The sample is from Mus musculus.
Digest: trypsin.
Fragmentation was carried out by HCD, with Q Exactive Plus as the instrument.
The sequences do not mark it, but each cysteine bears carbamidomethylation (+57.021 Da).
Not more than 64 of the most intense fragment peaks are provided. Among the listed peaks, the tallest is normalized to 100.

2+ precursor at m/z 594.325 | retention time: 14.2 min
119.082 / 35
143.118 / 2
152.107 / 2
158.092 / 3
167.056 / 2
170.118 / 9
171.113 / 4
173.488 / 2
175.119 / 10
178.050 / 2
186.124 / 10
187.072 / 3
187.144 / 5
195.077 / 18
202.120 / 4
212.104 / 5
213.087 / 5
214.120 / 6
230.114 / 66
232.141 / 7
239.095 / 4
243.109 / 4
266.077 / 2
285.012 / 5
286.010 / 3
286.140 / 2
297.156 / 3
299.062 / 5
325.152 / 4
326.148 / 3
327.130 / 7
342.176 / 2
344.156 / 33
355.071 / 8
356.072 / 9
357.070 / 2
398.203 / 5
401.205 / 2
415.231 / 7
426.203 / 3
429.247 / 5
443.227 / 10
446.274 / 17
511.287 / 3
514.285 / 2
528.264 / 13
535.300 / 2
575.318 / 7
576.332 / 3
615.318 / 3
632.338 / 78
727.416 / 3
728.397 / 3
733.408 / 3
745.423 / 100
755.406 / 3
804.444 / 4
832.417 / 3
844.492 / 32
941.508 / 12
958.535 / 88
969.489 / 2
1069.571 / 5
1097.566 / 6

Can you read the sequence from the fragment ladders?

The neutral mass is 1186.635 Da for the 2+ precursor at m/z 594.325.

y ions read from the C-terminal end; the starting point is water plus a proton (19.018):
y1 175.119: +156.101 = R
y2 232.141: +57.022 = G
y? 446.274: +214.133 = a gap consistent with L/I + T
y? 575.318: +129.044 = E
y? 632.338: +57.020 = G
y? 745.423: +113.085 = L/I
y? 844.492: +99.069 = V
y? 958.535: +114.043 = N
Delta (MH+ - last y): 229.11 = a gap consistent with Q + T

b ladder, read from the N-terminal end, beginning with a proton (1.007):
b2 230.114: +229.107 = a gap consistent with Q + T
b3 344.156: +114.042 = N
b4 443.227: +99.071 = V

Partial sequence: (229.107 Da)NVLGE(214.133 Da)GR. L stands for leucine or isoleucine, which have the same mass.

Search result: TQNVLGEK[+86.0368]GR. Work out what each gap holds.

- TQ: calculated 229.106, observed 229.107
- K[+86.0368]: calculated 214.132, observed 214.133
Whole peptide: calculated 1186.631 Da, measured 1186.635.

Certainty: 90%
Explained peaks:
m/z 143.118: LG-CO internal
m/z 158.092: y1-NH3
m/z 171.113: LG internal
m/z 175.119: y1
m/z 186.124: NV-CO internal
m/z 187.072: GE internal
m/z 202.120: a2
m/z 212.104: b2-H2O
m/z 213.087: b2-NH3
m/z 214.120: NV internal
m/z 230.114: b2
m/z 232.141: y2
m/z 243.109: QN internal
m/z 326.148: b3-H2O
m/z 327.130: b3-NH3
m/z 342.176: QNV internal
m/z 344.156: b3
m/z 401.205: GEK[+86.0368] internal
m/z 415.231: a4
m/z 426.203: b4-NH3
m/z 429.247: y3-NH3
m/z 443.227: b4
m/z 446.274: y3
m/z 514.285: LGEK[+86.0368] internal
m/z 575.318: y4
m/z 615.318: y5-NH3
m/z 632.338: y5
m/z 727.416: y6-H2O
m/z 728.397: y6-NH3
m/z 745.423: y6
m/z 844.492: y7
m/z 941.508: y8-NH3
m/z 958.535: y8
m/z 1069.571: y9-NH3